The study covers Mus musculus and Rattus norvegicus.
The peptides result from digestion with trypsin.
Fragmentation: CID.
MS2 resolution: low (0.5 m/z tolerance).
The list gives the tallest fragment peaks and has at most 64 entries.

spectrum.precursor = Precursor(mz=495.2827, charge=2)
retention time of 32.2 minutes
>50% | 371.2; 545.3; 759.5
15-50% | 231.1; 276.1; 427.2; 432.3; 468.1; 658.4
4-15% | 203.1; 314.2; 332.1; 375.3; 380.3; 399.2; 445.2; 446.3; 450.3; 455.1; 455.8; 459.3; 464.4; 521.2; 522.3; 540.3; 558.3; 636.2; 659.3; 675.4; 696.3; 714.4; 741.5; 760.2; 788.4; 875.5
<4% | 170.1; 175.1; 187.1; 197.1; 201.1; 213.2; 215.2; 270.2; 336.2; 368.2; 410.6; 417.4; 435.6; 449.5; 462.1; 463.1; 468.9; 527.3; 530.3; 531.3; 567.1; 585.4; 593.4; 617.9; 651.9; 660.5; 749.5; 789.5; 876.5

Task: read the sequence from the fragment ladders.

The precursor ion (m/z 495.2827, charge 2+) has a neutral mass of 988.551 Da.

The y ions, taken from the C-terminus, build up from water plus a proton (19.018):
y1 175.1: +156.1 = R
y2 276.1: +101.0 = T
y? 432.3: +156.2 = tentatively R, or G + V, order unknown
y? 545.3: +113.0 = L/I
y? 658.4: +113.1 = L/I
y? 759.5: +101.1 = T
Intact peptide (MH+) less the final y ion: 230.1 = tentatively D + D, or E + T, or M + V, order unknown

b series, N-terminal end first, starting from the mass of a proton (1.007):
b2 231.1: +230.1 = tentatively D + D, or E + T, or M + V, order unknown
b3 332.1: +101.0 = T
b4 445.2: +113.1 = L/I
b5 558.3: +113.1 = L/I
b? 714.4: +156.1 = tentatively R, or G + V, order unknown
Whole peptide (MH+, less water) minus the last b ion: 257.1 = tentatively A + W, or C(+57.02) + P, or E + K/Q, or R + T, order unknown

Result: {230.1}TLL{156.1}TR, incomplete where a mass is shown. Each L may be isoleucine.

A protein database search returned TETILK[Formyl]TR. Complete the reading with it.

230.1: TE, 230.090 by calculation
156.1: K[Formyl], 156.090 by calculation
The peptide's calculated mass is 988.555 Da.

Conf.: 0.90
Labelled peaks: 175.1: y1; 203.1: a2; 213.2: b2-H2O; 231.1: b2; 276.1: y2; 314.2: b3-H2O; 332.1: b3; 371.2: y6-H2O(2+); 399.2: b7-H2O(2+); 427.2: b4-H2O; 432.3: y3; 445.2: b4; 527.3: y4-H2O; 530.3: a5; 540.3: b5-H2O; 545.3: y4; 558.3: b5; 658.4: y5; 659.3: y5 iso1; 696.3: b6-H2O; 714.4: b6; 741.5: y6-H2O; 759.5: y6